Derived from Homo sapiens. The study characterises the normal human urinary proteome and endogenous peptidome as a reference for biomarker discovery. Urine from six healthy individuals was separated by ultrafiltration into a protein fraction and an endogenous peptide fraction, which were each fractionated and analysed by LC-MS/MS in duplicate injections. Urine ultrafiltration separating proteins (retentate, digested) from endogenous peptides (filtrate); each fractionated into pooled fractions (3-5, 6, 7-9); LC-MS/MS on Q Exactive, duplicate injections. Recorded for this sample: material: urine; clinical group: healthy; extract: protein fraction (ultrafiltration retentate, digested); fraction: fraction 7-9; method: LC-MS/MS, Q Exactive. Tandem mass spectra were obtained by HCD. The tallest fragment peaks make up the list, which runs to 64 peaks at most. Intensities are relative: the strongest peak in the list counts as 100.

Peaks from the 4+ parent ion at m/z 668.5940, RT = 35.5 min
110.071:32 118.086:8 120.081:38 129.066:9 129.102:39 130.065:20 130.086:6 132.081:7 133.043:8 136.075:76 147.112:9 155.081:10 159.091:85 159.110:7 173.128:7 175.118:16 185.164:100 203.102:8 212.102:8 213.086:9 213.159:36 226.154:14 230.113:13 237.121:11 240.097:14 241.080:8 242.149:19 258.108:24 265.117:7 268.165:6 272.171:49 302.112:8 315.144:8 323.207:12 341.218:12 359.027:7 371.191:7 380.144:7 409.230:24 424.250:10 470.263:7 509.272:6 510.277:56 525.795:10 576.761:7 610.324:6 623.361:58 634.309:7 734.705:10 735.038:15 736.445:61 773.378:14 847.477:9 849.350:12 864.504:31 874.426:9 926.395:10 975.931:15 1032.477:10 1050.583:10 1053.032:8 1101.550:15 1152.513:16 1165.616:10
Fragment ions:
y1	175.118
y2	272.171
y3	409.230
y4	510.277
y5	623.361
y6	736.445
y7	864.504
y8	1050.583
y8 2+	525.795
y9	1165.616
y17 2+	1053.032
y18 2+	1101.550
y18 3+	734.705
b2	213.159
b3	341.218
b4	470.263
y7-NH3	847.477
b3-H2O	323.207
a2	185.164
int. PK	226.154
int. QE-CO	230.113
int. TY-CO	237.121
int. QE-H2O	240.097
int. LQ	242.149
int. QE	258.108
int. TY	265.117
int. DW	302.112
int. WQ	315.144
int. LQE	371.191
int. TYD	380.144
int. PPKGE	509.272
Imm-H	110.071
Imm-Y	136.075
Imm-W	159.091
y18 3+ iso1	735.038
Best match: VLQEPPKGETYTYDWQLITHPR
Posterior probability: 0.99
Molecular formula: C123H183N31O36
Precursor error: +1.0 ppm
Protein: Dyslexia-associated protein KIAA0319-like protein (KIAA0319L, Q8IZA0)
Position in protein: 332-353
Protein's organism: Homo sapiens
Order not fixed by the main ion series: V1-L2, P6-Y13